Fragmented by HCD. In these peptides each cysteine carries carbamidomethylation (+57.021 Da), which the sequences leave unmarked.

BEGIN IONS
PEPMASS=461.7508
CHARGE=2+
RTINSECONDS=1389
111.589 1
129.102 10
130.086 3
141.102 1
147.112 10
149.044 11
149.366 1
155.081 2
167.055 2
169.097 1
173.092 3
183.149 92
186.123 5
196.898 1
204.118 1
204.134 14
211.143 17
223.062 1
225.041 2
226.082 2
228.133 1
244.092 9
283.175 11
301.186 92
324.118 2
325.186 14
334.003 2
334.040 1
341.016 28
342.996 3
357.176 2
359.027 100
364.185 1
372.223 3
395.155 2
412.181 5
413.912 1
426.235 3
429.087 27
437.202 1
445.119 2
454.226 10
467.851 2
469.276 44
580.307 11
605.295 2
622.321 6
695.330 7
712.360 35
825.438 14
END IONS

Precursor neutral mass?
From (m/z − 1.00728) × 2 we get 921.487 Da.

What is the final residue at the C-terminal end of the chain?
Lysine, symbol K.

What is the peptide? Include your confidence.
  PINEPAPGK (prob. 99%)

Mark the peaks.
129.102 y1-18, 130.086 y1-17, 141.102 internal PA-28, 147.112 y1, 155.081 internal PG, 169.097 internal PA, 183.149 a2, 186.123 y2-18, 204.134 y2, 211.143 b2, 226.082 internal NE-18, 228.133 internal IN, 244.092 internal NE, 283.175 y3-18, 301.186 y3, 325.186 b3, 357.176 internal INE, 372.223 y4, 412.181 internal NEPA, 426.235 a4, 437.202 b4-17, 454.226 b4, 469.276 y5, 580.307 y6-18, 605.295 b6-17, 622.321 b6, 695.330 y7-17, 712.360 y7, 825.438 y8